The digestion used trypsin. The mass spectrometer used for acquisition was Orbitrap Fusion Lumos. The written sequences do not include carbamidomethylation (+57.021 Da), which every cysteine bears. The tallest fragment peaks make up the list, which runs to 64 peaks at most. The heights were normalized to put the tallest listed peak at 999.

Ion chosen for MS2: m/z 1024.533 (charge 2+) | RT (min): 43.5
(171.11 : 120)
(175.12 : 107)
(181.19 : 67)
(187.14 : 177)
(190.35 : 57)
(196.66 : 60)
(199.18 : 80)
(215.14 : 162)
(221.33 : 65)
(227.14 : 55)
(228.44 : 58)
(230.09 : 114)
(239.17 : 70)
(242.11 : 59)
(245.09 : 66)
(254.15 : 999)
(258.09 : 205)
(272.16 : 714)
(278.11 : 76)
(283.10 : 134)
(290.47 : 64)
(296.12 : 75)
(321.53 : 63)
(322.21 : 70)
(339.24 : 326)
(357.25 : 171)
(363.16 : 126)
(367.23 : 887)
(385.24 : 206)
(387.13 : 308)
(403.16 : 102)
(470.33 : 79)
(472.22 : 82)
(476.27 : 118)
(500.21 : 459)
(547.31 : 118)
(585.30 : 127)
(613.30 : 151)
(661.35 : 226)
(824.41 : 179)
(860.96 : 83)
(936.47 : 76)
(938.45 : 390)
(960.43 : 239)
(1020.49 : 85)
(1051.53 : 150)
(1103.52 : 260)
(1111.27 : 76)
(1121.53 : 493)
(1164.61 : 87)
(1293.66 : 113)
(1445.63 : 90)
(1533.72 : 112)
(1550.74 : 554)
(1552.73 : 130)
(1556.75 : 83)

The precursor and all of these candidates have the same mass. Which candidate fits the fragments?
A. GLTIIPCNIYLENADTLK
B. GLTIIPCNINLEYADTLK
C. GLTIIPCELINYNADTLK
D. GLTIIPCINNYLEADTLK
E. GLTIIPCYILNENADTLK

Final answer: C, GLTIIPCELINYNADTLK. How many b and y ions does each candidate match? 8 for A, 7 for B, 12 for C, 7 for D and 8 for E.

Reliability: firm
Assigned peaks: 171.11 is b2 | 187.14 is internal LT-CO | 215.14 is internal LT | 230.09 is internal PC-CO | 254.15 is b3-H2O | 258.09 is internal PC | 272.16 is b3 | 278.11 is internal NY | 357.25 is a4 | 367.23 is b4-H2O | 385.24 is b4 | 387.13 is internal PCE | 403.16 is internal CEL | 476.27 is y4 | 500.21 is internal IPCE | 547.31 is y5 | 613.30 is internal PCELI | 661.35 is y6 | 824.41 is y7 | 938.45 is y8 | 1051.53 is y9 | 1164.61 is y10 | 1293.66 is y11 | 1533.72 is y13-NH3 | 1550.74 is y13